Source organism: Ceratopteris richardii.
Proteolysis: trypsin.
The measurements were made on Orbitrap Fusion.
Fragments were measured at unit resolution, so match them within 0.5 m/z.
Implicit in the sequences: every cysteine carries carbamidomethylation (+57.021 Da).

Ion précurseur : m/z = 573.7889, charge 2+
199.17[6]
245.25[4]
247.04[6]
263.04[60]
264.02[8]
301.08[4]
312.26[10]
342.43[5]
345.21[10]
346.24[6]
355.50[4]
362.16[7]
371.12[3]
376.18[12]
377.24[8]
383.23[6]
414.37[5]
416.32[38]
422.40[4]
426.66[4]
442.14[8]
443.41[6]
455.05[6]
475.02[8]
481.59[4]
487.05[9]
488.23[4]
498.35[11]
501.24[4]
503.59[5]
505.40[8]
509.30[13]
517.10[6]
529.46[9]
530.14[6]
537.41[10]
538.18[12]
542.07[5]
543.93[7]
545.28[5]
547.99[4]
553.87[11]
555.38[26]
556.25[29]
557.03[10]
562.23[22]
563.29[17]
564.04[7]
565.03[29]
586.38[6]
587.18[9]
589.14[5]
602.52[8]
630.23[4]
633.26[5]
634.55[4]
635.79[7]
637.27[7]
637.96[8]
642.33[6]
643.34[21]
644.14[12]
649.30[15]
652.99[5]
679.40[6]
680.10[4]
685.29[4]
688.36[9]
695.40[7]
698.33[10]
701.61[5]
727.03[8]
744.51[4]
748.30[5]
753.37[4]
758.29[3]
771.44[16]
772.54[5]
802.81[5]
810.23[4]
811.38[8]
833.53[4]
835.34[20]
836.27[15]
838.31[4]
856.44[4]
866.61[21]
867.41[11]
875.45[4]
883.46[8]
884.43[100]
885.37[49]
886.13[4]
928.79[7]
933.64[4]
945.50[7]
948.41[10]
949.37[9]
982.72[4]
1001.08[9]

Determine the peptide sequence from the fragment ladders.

The neutral mass is 1145.563 Da for the 2+ precursor at m/z 573.7889.

Start at 19.018 (water plus a proton) and follow the y series from the C-terminus:
y2 263.04: +244.02 = a gap (could be D + E, or F + P, or L/I + M, or M(+15.99) + P, in either order)
y3 376.18: +113.14 = L/I
y? 562.23: +186.05 = a gap (could be W, or A + D, or E + G, or S + V, in either order)
y? 649.30: +87.07 = S
y? 835.34: +186.04 = a gap (could be W, or A + D, or E + G, or S + V, in either order)
y? 948.41: +113.07 = L/I
Last y ion to whole peptide (MH+): 198.16 = a gap (could be P + T, or V + V, in either order)

b ladder (N-terminus first), start = proton (1.007):
b2 199.17: +198.16 = a gap (could be P + T, or V + V, in either order)
b3 312.26: +113.09 = L/I
b4 383.23: +70.97 = A
b5 498.35: +115.12 = D
b7 642.33: +143.98 = a gap (could be G + S, in either order)
b8 771.44: +129.11 = E
b9 884.43: +112.99 = L/I
The last b ion falls 244.13 short of MH+ minus water, which corresponds to a gap (could be D + E, or F + P, or L/I + M, or M(+15.99) + P, in either order)

b 642.33 plus y 562.23 differs from the neutral mass plus two protons by 56.98 = G

Reading, N- to C-terminus: <198.16>LADSGEL<244.02> (unresolved stretches are given as masses). L = Leu or Ile.

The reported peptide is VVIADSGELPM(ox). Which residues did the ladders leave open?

Gap 198.16 -> VV (198.137)
Gap 244.02 -> PM(ox) (244.088)
Peptide mass: 1145.564 Da (calculated).

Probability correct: 0.99
Peaks accounted for: b2 199.17, y2 263.04, b3 312.26, y3 376.18, b4 383.23, b5 498.35, y5 562.23, parent-H2O^2 565.03, b7 642.33, y6 649.30, b8-H2O 753.37, b8 771.44, b8 isotope 772.54, y8 835.34, b9 884.43, b9 isotope 885.37, y9 948.41